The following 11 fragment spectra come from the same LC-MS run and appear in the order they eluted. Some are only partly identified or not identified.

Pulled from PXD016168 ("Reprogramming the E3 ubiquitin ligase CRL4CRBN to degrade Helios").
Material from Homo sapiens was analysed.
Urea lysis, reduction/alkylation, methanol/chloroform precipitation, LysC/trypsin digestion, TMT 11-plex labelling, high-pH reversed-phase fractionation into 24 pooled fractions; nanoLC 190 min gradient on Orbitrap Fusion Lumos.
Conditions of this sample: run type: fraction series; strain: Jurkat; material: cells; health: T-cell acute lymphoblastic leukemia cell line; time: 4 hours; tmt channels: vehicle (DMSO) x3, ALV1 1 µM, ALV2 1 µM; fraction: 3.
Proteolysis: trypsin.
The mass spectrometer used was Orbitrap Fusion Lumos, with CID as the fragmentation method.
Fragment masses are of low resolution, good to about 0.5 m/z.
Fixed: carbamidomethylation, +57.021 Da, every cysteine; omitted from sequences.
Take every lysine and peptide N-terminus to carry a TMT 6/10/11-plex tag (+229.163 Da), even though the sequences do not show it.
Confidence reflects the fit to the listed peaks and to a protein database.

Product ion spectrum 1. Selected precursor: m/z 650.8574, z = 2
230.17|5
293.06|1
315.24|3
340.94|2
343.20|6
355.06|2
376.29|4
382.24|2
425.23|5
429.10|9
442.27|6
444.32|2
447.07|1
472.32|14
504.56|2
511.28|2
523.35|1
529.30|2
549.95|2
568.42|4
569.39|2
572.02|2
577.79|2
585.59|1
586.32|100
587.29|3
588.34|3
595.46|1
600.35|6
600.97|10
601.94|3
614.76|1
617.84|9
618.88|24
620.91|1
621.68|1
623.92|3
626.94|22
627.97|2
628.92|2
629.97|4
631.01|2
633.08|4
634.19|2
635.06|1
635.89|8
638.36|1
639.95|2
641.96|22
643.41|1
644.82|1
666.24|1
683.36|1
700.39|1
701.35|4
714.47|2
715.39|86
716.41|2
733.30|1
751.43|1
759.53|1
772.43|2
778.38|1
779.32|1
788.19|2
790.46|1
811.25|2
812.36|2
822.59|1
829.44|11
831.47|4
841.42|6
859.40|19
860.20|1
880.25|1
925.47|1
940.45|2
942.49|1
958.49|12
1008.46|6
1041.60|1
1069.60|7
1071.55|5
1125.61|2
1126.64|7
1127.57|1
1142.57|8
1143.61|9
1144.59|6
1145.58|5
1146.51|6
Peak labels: 442.27: y4 | 586.32: y6 | 701.35: y7 | 829.44: y8 | 958.49: y9 | 343.20: b1 | 472.32: b2 | 600.35: b3 | 715.39: b4 | 772.43: b5 | 859.40: b6 | 1069.60: b8 | 1126.64: b9 | 425.23: y4-NH3 | 568.42: y6-H2O | 940.45: y9-H2O | 841.42: b6-H2O | 315.24: a1 | 831.47: a6 | 641.96: precursor-H2O++ | 569.39: y6-H2O isotope | 587.29: y6 isotope | 716.41: b4 isotope | 1127.57: b9 isotope
Rank 1: LEQN(deam)GSPLGR
Confidence: very high
Calculated monoisotopic mass: 1299.6986 Da
Precursor mass error: +1.3 ppm
Protein's organism: Homo sapiens
Neutral mass: 1299.700 Da
Residues whose order the peaks leave open: P7-L8

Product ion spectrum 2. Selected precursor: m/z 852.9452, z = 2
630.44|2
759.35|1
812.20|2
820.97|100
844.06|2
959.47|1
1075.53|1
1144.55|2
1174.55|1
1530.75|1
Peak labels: 630.44: y5 | 759.35: y6 | 959.47: y8 | 1144.55: y10 | 1075.53: b8 | 1174.55: b9 | 1530.75: b12 | 844.06: precursor-H2O++
Rank 1: AM(ox)LGQAEEVVQER
Confidence: high
Calculated monoisotopic mass: 1703.8715 Da
Precursor mass error: +2.5 ppm
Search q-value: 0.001
Protein's organism: Homo sapiens
Neutral mass: 1703.876 Da
Cleavage: one end was not made by the enzyme
Residues whose order the peaks leave open: A1-L3, G4-Q5, A6-E7, V10-E12

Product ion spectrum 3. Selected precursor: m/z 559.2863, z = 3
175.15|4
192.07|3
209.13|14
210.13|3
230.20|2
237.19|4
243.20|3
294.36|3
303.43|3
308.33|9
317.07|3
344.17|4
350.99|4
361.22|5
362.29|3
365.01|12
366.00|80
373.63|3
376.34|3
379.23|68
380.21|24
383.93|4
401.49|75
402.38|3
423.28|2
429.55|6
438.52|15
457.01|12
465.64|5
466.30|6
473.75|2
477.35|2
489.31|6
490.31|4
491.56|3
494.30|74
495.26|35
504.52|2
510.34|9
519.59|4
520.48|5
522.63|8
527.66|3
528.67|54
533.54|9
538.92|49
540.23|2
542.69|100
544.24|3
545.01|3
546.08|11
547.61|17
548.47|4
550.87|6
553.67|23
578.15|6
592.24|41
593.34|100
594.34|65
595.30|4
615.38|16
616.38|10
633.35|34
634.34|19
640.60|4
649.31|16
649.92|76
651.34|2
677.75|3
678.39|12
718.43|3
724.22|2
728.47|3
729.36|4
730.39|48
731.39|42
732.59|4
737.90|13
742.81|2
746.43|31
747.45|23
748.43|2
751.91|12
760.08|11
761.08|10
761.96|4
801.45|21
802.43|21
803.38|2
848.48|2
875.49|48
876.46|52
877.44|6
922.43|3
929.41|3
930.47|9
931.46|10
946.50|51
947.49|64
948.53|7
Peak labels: 175.15: y1 | 379.23: y3 | 494.30: y4 | 593.34: y5 | 730.39: y6 | 366.00: y6++ | 801.45: y7 | 401.49: y7++ | 930.47: y8 | 522.63: y9++ | 489.31: b2 | 633.35: b4 | 746.43: b5 | 875.49: b6 | 438.52: b6++ | 946.50: b7 | 542.69: b8++ | 592.24: b9++ | 615.38: b4-H2O | 533.54: b8-H2O++ | 649.31: b10++ or y12-H2O++ | 553.67: precursor-H2O+++ | 380.21: y3 isotope | 634.34: b4 isotope
Rank 1: MQGSLEAHVN(deam)GFR
Confidence: high
Calculated monoisotopic mass: 1674.8351 Da
Precursor mass error: +1.2 ppm
Protein's organism: Homo sapiens
Neutral mass: 1674.837 Da
Residues whose order the peaks leave open: M1-Q2, G3-S4, G11-F12

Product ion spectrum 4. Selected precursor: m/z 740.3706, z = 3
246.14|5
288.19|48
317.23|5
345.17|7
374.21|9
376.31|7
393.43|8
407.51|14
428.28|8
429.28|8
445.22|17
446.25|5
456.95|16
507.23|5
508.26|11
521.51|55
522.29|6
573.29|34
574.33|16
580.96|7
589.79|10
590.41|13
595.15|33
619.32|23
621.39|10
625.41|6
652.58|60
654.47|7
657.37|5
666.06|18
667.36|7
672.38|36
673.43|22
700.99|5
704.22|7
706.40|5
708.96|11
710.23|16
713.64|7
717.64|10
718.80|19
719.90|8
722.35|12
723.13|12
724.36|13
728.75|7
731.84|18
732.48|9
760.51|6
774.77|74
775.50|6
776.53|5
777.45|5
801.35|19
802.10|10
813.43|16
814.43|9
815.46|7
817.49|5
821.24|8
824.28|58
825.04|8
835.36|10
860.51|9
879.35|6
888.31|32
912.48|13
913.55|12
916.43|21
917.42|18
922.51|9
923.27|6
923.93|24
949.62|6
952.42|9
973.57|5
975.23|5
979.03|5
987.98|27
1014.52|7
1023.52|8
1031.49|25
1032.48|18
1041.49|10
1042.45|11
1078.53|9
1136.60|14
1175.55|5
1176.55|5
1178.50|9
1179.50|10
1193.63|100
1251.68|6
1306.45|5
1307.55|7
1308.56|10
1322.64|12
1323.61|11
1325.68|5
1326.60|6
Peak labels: 246.14: y2 | 317.23: y3 | 374.21: y4 | 445.22: y5 | 573.29: y6 | 672.38: y7 | 801.35: y8 | 916.43: y9 | 1031.49: y10 | 1178.50: y11 | 589.79: y11++ | 1307.55: y12 | 813.43: b5 | 912.48: b6 | 456.95: b6++ | 1041.49: b7 | 521.51: b7++ | 652.58: b9++ | 774.77: b11++ | 824.28: b12++ | 888.31: b13++ | 923.93: b14++ | 952.42: b15++ | 507.23: y10-H2O++ | 860.51: y16-H2O++ | 595.15: b8++ or b3 | 446.25: y5 isotope | 574.33: y6 isotope | 814.43: b5 isotope | 1032.48: y10 isotope
Rank 1: HDIAFVEFDN(deam)EVQAGAAR
Confidence: very high
Calculated monoisotopic mass: 2218.0858 Da
Precursor mass error: +1.9 ppm
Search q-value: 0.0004
Protein's organism: Homo sapiens
Neutral mass: 2218.090 Da
Residues whose order the peaks leave open: H1-F5, A17-R18

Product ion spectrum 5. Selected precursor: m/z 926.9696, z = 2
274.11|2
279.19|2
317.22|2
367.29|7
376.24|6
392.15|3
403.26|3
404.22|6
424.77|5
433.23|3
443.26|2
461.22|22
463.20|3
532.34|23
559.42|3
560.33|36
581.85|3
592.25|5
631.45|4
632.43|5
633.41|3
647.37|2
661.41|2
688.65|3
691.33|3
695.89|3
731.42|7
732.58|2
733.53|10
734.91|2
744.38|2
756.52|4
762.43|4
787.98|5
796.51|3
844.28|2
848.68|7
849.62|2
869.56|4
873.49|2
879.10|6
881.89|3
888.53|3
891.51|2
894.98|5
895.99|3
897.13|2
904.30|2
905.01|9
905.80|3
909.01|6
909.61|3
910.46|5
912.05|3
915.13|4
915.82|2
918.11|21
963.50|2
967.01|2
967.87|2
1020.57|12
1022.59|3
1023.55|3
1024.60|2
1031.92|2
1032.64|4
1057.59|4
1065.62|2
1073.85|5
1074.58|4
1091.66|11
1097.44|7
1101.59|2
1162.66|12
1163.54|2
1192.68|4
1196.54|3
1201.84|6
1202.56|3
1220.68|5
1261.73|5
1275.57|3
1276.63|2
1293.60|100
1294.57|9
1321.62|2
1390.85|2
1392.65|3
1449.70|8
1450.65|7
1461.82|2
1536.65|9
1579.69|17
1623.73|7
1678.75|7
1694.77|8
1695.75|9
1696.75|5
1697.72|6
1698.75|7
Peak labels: 274.11: y2 | 403.26: y3 | 1097.44: y9 | 1196.54: y10 | 1293.60: y11 | 1392.65: y12 | 1449.70: y13 | 1536.65: y14 | 317.22: b1 | 404.22: b2 | 461.22: b3 | 560.33: b4 | 756.52: b6 | 910.46: b8 | 1057.59: b9 | 1220.68: b10 | 1321.62: b11 | 1450.65: b12 | 1579.69: b13 | 1678.75: b14 | 1275.57: y11-H2O | 443.26: b3-H2O | 1202.56: b10-H2O | 376.24: a2 | 433.23: a3 | 532.34: y4 or a4 | 918.11: precursor-H2O++ | 1294.57: y11 isotope
Rank 1: SSGVPVD(-h2o)GFYTEEVR
Confidence: high
Calculated monoisotopic mass: 1851.9206 Da
Precursor mass error: +2.2 ppm
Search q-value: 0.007
Protein's organism: Homo sapiens
Neutral mass: 1851.925 Da
Residues whose order the peaks leave open: D7-G8

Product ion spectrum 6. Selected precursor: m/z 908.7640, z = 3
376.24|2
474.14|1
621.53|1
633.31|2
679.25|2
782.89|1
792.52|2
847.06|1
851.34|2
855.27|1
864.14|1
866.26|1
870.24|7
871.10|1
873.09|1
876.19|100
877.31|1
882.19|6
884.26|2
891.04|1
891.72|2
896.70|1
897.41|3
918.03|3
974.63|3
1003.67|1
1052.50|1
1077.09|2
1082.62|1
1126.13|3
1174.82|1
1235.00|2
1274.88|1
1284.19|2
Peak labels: 376.24: y1 | 792.52: y5 | 918.03: b15-H3PO4++ | 974.63: b16-H3PO4++ | 876.19: precursor-H3PO4+++
Rank 1: DEFPCGFTS(ph)PANRGSLSTDK
Confidence: moderate
Next best: DEFPCGFTSPANRGS(ph)LSTDK (very low); DEFPCGFT(ph)SPANRGSLSTDK (very low)
Protein's organism: Homo sapiens
Neutral mass: 2723.270 Da

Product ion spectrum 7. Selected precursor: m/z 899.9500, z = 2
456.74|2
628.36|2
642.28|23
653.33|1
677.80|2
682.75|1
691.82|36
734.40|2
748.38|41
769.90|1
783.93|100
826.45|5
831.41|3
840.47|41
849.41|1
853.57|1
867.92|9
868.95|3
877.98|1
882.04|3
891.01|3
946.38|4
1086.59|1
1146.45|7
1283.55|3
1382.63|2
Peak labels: 653.33: y6 | 831.41: b5 | 946.38: b6 | 1146.45: b8 | 1283.55: b9 | 642.28: b9++ | 1382.63: b10 | 691.82: b10++ | 748.38: b11++ | 783.93: b12++ | 840.47: b13++ | 891.01: precursor-H2O++
Rank 1: VEEEDDAEHVLALT
Confidence: very high
Calculated monoisotopic mass: 1797.8835 Da
Precursor mass error: +1.1 ppm
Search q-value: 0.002
Protein's organism: Homo sapiens
Neutral mass: 1797.885 Da
Cleavage: one end was not made by the enzyme
Residues whose order the peaks leave open: V1-D5, A7-E8

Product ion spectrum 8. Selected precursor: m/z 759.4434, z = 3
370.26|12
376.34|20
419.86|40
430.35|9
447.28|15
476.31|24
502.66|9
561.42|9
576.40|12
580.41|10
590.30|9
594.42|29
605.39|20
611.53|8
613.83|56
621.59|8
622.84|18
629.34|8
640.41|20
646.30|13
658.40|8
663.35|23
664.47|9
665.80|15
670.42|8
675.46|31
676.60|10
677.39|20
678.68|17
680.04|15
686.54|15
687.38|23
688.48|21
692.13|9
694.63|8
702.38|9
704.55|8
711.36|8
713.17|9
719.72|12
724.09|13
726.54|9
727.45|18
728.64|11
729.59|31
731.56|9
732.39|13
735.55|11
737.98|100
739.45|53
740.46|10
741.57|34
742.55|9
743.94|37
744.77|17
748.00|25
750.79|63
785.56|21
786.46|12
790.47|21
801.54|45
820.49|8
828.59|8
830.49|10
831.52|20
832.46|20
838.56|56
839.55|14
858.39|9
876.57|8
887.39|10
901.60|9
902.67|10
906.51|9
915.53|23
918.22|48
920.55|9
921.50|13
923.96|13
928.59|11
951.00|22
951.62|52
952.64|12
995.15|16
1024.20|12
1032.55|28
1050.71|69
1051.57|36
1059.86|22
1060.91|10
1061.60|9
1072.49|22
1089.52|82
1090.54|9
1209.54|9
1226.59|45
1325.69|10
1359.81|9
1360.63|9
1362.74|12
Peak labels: 376.34: y1 | 447.28: y2 | 561.42: y3 | 675.46: y4 | 790.47: y5 | 1032.55: y7 | 1089.52: y8 | 1226.59: y9 | 613.83: y9++ | 1325.69: y10 | 663.35: y10++ | 923.96: y15++ | 640.41: b4 | 739.45: b5 | 838.56: b6 | 951.62: b7 | 1050.71: b8 | 594.42: b9++ | 622.84: b10++ | 680.04: b11++ | 743.94: b12++ | 801.54: b13++ | 858.39: b14++ | 951.00: b16++ | 658.40: y4-NH3 | 820.49: b6-H2O | 676.60: y4 isotope | 740.46: b5 isotope | 839.55: b6 isotope | 952.64: b7 isotope | 1051.57: b8 isotope | 1090.54: y8 isotope
Rank 1: SLPLVVIVHGNQDNNAK
Confidence: very high
Calculated monoisotopic mass: 2275.3054 Da
Precursor mass error: +1.3 ppm
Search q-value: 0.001
Protein's organism: Homo sapiens
Neutral mass: 2275.308 Da
Cleavage: one end was not made by the enzyme
Residues whose order the peaks leave open: S1-L2, P3-L4

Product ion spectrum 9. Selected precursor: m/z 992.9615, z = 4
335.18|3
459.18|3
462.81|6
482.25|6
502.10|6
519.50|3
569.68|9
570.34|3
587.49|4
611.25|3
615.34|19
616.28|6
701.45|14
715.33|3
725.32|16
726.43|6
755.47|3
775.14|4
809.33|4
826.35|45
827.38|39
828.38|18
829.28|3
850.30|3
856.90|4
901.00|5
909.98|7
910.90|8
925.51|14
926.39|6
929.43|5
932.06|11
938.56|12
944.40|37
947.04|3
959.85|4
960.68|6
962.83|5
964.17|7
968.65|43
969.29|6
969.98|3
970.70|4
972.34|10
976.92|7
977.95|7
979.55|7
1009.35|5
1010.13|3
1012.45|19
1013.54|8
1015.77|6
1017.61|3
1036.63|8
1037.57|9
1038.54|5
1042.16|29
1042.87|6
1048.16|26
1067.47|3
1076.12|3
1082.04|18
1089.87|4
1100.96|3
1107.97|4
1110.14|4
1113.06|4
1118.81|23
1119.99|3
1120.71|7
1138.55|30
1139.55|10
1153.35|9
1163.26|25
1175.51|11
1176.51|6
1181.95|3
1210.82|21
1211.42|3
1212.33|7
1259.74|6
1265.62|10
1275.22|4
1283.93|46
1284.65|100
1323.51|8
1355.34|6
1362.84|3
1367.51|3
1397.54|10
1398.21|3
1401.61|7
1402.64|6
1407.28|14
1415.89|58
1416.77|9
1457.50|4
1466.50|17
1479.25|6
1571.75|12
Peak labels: 335.18: y2 | 482.25: y3 | 611.25: y4 | 725.32: y5 | 826.35: y6 | 925.51: y7 | 1012.45: y8 | 1175.51: y9 | 1401.61: y11 | 701.45: y11++ | 1036.63: y17++ | 1323.51: y22++ | 1415.89: y24++ | 944.40: y24+++ | 1466.50: y25++ | 1048.16: y27+++ | 1118.81: y29+++ | 615.34: b4 | 1037.57: b8 | 1138.55: b9 | 1153.35: b20++ | 1210.82: b21++ | 1283.93: b22++ | 1397.54: b24++ | 1120.71: b9-H2O | 616.28: b4 isotope | 726.43: y5 isotope | 926.39: y7 isotope | 1013.54: y8 isotope | 1038.54: b8 isotope | 1139.55: b9 isotope | 1176.51: y9 isotope | 1402.64: y11 isotope
Rank 1: SANIPDPLTPSESTQELHASDM(ox)PEYSVTNEFCR with an M+1 precursor
Confidence: high
Calculated monoisotopic mass: 3966.8091 Da
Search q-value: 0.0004
Protein's organism: Homo sapiens
Neutral mass: 3967.817 Da (M+1 peak)
Residues whose order the peaks leave open: S1-I4, P5-D6, P7-L8, P10-S11, E12-E16, L17-S20, P23-E24, C32-R33

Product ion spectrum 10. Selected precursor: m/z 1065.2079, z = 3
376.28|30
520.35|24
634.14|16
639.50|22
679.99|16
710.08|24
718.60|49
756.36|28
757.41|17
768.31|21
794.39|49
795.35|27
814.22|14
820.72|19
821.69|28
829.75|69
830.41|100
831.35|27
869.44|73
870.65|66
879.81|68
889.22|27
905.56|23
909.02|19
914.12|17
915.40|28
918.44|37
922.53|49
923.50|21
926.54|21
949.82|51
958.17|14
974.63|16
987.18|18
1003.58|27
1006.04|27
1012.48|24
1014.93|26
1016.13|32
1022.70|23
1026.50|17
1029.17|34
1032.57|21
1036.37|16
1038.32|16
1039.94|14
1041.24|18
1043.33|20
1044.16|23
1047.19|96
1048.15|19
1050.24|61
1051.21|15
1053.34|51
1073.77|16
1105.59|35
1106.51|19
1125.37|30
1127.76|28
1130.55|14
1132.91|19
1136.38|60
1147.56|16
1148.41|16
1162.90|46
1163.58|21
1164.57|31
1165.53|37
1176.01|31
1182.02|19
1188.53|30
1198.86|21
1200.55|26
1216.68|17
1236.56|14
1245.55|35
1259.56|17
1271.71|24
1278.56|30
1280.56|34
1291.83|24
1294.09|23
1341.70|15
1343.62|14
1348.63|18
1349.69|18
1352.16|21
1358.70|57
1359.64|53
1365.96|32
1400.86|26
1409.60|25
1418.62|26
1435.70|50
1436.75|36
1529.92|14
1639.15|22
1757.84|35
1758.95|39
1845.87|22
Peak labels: 376.28: y1 | 520.35: y3 | 634.14: y4 | 794.39: y5 | 922.53: y6 | 1050.24: y7 | 1165.53: y8 | 1278.56: y9 | 1349.69: y10 | 918.44: y15++ | 1003.58: y17++ | 1162.90: y20++ | 756.36: b5 | 869.44: b6 | 926.54: b7 | 1073.77: b8 | 1188.53: b9 | 1245.55: b10 | 1358.70: b11 | 1529.92: b13 | 830.41: b14++ | 1757.84: b15 | 879.81: b15++ | 1014.93: b18++ | 1136.38: b20++ | 1200.55: b21++ | 1280.56: b22++ | 1365.96: b24++ | 1409.60: b25++ | 1032.57: y7-H2O | 1147.56: y8-H2O | 1418.62: y11-H2O | 1341.70: b11-NH3 | 914.12: b16-H2O++ | 1006.04: b18-H2O++ | 1127.76: b20-H2O++ | 1271.71: b22-H2O++ | 1400.86: b25-H2O++ | 757.41: b5 isotope | 795.35: y5 isotope | 923.50: y6 isotope | 1051.21: y7 isotope | 1359.64: b11 isotope | 1758.95: b15 isotope
Rank 1: LGELNIGM(ox)DGLGNEVSALN(deam)QQCNGSK
Confidence: low
Next best: LGELNIGM(ox)DGLGNEVSALNQQCNGSK with an M+1 precursor (very low); LGELNIGM(ox)DGLGNEVSALNQ(deam)QCNGSK (very low); LGELNIGM(ox)DGLGNEVSALNQQ(deam)CNGSK (very low)
Protein's organism: Homo sapiens
Neutral mass: 3192.602 Da

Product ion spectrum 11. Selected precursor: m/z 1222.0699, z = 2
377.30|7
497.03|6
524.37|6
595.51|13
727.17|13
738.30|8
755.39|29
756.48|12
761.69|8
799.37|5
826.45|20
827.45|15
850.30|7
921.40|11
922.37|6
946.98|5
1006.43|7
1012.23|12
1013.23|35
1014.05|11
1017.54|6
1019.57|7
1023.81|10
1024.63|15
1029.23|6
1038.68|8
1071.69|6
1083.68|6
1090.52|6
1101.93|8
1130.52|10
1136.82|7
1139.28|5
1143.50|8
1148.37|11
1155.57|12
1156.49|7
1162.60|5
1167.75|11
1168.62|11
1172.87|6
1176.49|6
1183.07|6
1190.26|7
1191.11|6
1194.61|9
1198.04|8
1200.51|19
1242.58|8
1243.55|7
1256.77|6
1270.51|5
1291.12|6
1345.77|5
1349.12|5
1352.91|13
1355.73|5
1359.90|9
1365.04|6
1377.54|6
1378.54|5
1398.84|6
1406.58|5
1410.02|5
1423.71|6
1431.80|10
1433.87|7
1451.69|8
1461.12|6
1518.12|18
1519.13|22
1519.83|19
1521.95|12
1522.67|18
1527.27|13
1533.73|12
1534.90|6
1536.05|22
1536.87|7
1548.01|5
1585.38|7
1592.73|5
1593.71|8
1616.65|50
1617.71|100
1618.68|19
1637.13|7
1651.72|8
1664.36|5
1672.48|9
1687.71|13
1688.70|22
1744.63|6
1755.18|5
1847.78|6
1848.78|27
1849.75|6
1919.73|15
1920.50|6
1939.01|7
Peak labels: 850.30: y6 | 921.40: y7 | 1155.57: y9 | 1242.58: y10 | 1519.83: y12 | 1616.65: y13 | 1687.71: y14 | 377.30: b1 | 524.37: b2 | 595.51: b3 | 755.39: b4 | 826.45: b5 | 1200.51: b8 | 1521.95: b11 | 1592.73: b12 | 1024.63: y17-H2O++ | 1019.57: b7-H2O | 1270.51: b9-NH3 | 1688.70: b13-NH3 | 1848.78: b14-NH3 | 756.48: b4 isotope | 922.37: y7 isotope | 1156.49: y9 isotope | 1243.55: y10 isotope | 1849.75: b14-NH3 isotope
Rank 1: FFACAPNYSYAALCECLR with an M+1 precursor
Confidence: very high
Calculated monoisotopic mass: 2441.1169 Da
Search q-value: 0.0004
Protein's organism: Homo sapiens
Neutral mass: 2442.125 Da (M+1 peak)
Residues whose order the peaks leave open: N7-Y8, Y10-A11, L13-R18